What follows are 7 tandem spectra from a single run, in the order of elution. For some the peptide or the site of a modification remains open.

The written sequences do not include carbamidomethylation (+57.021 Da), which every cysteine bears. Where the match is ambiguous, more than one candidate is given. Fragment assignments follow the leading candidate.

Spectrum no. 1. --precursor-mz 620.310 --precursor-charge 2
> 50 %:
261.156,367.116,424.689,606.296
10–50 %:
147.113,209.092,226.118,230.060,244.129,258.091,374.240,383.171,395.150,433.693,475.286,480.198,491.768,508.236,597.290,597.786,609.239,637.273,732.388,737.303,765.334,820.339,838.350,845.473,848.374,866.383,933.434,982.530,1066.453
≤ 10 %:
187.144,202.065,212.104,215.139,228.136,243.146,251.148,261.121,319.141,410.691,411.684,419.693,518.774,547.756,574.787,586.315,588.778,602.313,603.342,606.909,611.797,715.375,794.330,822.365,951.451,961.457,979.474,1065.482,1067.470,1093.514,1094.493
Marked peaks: nothing assigned
Top hit: unidentified

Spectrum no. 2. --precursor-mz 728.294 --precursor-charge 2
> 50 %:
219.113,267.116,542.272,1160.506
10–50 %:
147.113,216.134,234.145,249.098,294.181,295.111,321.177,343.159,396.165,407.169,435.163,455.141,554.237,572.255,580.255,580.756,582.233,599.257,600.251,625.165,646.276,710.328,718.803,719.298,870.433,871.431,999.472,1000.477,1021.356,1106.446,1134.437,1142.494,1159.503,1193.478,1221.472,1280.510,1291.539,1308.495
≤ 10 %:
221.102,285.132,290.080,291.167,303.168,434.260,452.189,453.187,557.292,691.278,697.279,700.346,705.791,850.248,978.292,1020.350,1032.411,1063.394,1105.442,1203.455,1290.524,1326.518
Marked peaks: {"y_1": 147.11, "y_2": 234.15, "y_3": 321.18, "y_4": 434.26, "b_2": 295.11, "b_3": 455.14, "b_6": 850.25, "y_2-H2O": 216.13, "y_3-H2O": 303.17, "a_2": 267.12}
Top hit: YMCENQATISSK, carrying an aluminium ion in place of three protons (+23.958 Da) at an undetermined site
Match confidence: 90%

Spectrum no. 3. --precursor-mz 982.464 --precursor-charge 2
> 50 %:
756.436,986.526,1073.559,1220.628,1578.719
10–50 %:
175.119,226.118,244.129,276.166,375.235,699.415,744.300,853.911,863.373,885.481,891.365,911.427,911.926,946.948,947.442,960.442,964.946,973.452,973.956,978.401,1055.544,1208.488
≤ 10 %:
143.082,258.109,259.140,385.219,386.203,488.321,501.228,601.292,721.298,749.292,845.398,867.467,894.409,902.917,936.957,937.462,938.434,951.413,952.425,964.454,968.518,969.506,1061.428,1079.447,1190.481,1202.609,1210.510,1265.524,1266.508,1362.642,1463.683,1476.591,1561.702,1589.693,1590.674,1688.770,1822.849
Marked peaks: {"y_1": 175.12, "y_2": 276.17, "y_3": 375.24, "y_4": 488.32, "y_6": 699.42, "y_7": 756.44, "y_8": 885.48, "y_9": 986.53, "y_10": 1073.56, "y_11": 1220.63, "y_13": 1463.68, "y_14": 1578.72, "y_15(2+)": 853.91, "y_16(2+)": 911.43, "y_17(2+)": 946.95, "b_2": 143.08, "b_3": 258.11, "b_4": 386.20, "b_5": 501.23, "b_7": 744.30, "b_8": 891.37, "b_9": 978.40, "b_10": 1079.45, "b_11": 1208.49, "b_12": 1265.52, "b_14": 1476.59, "b_15": 1589.69, "b_16": 1688.77, "y_2-NH3": 259.14, "y_8-H2O": 867.47, "y_9-H2O": 968.52, "y_9-NH3": 969.51, "y_10-H2O": 1055.54, "y_11-H2O": 1202.61, "y_12-H2O": 1362.64, "y_14-NH3": 1561.70, "y_15-NH3(2+)": 845.40, "y_16-NH3(2+)": 902.92, "y_17-NH3(2+)": 938.43, "b_10-H2O": 1061.43, "b_11-H2O": 1190.48, "a_8": 863.37, "parent-H2O(2+)": 973.45, "parent-NH3(2+)": 973.96, "int(DK)": 244.13, "y_16(2+) isotope": 911.93, "y_17(2+) isotope": 947.44}
Top hit: AADKDT[-18.0106]CFSTEGPNLVTR
Match confidence: 90%

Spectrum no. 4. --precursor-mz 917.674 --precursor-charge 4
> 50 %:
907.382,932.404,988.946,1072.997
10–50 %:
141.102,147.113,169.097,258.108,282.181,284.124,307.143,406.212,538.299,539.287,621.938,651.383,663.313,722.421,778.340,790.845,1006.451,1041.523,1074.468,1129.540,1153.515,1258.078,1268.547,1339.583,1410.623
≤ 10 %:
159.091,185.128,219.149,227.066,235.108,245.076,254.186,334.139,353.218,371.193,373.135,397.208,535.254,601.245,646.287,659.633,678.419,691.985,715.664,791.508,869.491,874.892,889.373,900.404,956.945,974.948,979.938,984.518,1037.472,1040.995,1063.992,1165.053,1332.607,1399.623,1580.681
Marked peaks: nothing assigned
Top hit: unknown

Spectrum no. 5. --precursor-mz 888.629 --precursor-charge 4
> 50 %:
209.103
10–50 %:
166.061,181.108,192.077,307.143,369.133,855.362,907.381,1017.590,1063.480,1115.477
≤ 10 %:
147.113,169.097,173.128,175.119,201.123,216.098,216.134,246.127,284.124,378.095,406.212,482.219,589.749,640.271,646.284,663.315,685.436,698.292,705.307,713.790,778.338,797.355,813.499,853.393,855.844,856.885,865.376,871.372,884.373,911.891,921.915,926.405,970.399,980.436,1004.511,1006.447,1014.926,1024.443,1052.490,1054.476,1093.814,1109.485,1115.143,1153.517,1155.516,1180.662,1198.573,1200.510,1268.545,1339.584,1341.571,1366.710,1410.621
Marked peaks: nothing assigned
Top hit: not identified

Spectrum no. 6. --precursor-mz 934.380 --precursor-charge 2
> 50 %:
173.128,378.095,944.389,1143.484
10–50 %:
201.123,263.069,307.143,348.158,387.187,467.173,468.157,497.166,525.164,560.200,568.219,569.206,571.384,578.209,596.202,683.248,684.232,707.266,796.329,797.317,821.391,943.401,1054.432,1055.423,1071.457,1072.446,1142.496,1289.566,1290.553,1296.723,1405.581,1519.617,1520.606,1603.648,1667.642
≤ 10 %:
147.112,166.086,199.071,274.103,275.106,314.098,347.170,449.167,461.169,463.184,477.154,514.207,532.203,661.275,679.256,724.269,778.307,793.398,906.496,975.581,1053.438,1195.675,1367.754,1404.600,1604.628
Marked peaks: nothing assigned
Top hit: not identified

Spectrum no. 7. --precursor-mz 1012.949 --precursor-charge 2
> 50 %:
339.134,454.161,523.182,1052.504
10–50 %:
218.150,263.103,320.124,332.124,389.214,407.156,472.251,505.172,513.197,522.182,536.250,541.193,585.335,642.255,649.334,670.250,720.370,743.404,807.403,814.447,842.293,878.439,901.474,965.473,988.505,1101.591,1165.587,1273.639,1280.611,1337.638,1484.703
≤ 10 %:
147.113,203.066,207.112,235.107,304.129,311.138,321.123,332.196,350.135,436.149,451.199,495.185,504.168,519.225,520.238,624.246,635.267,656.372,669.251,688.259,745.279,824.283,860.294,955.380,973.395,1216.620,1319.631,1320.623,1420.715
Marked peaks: {"y_1": 147.11, "y_2": 218.15, "y_3": 332.20, "y_4": 389.21, "y_5": 536.25, "y_6": 649.33, "y_7": 720.37, "y_8": 807.40, "y_9": 878.44, "y_10": 965.47, "y_11": 1052.50, "y_12": 1165.59, "y_13": 1280.61, "y_14": 1337.64, "y_15": 1484.70, "b_2": 339.13, "b_3": 454.16, "b_4": 541.19, "b_5": 688.26, "b_6": 745.28, "b_8": 973.40, "y_5-CH4SO": 472.25, "y_5-NH3": 519.23, "y_6-CH4SO": 585.34, "y_7-CH4SO": 656.37, "y_8-CH4SO": 743.40, "y_9-CH4SO": 814.45, "y_10-CH4SO": 901.47, "y_11-CH4SO": 988.51, "y_12-CH4SO": 1101.59, "y_13-CH4SO": 1216.62, "y_14-CH4SO": 1273.64, "y_14-H2O": 1319.63, "y_15-CH4SO": 1420.72, "b_2-H2O": 321.12, "b_3-H2O": 436.15, "b_4-H2O": 523.18, "b_5-H2O": 670.25, "b_7-H2O": 842.29, "b_8-H2O": 955.38, "a_2": 311.14, "a_4": 513.20, "int(DS)": 203.07, "int(SF-CO)": 207.11, "int(SF)": 235.11, "int(FD)": 263.10, "int(FGD)": 320.12, "int(FDS-H2O)": 332.12, "int(FDS)": 350.14, "int(DSFG)": 407.16, "y_14-H2O isotope": 1320.62}
Top hit: [+27.9949]-YFDSFGDLSSASAIM[+15.9949]GNAK
Match confidence: 85%
Next best: something unlisted (15%)

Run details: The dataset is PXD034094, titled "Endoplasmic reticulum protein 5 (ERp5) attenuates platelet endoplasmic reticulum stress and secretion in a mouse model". This one is from Mus musculus. Washed mouse platelets stimulated with thrombin (0.5 U/ml, 5 min); releasate and pellet lysed in SDC, reduced, alkylated, trypsin-digested, StageTip cleanup; nanoLC C18 50 cm, 70 min gradient, Orbitrap DDA top-20 HCD. Experimental condition: genotype: wild type; material: platelet releasate; treatment: thrombin 0.5 U/ml; time: 5 min; sex: male. Proteolytic enzyme: trypsin. The spectra come from Q Exactive HF, and fragmentation was by HCD.